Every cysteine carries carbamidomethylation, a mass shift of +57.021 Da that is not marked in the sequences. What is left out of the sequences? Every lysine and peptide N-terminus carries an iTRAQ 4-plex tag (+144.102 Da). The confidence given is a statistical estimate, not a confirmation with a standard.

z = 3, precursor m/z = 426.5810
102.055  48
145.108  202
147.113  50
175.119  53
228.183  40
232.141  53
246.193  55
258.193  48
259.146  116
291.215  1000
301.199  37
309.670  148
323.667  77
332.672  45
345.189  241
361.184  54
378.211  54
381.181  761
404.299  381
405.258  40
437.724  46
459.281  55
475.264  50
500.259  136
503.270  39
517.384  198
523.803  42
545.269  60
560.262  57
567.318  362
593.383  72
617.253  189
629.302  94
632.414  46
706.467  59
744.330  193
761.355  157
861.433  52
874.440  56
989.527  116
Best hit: SEREDLIK
ID confidence: 0.99
Modified residues: only the fixed ones
Precursor mass error: -1.5 ppm
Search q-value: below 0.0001
Precursor neutral mass: 1276.721 Da
Explained peaks:
imm(E)	102.06
whole tag	145.11
b1	232.14
b3^2	259.15
y1	291.22
b4^2	323.67
b2	361.18
b5^2	381.18
y2	404.30
b6^2	437.72
y6^2	459.28
b3-NH3	500.26
y3	517.38
y7^2	523.80
b4-NH3	629.30
y4	632.41
b5-NH3	744.33
b5	761.36
b6	874.44

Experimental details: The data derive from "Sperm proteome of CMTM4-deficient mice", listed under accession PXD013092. This sample is of Mus musculus origin. Experimental condition: material: sperm; itraq mix: Cmtm4 knockout and wild type. Proteolysis was carried out with trypsin. Instrument of acquisition: Q Exactive.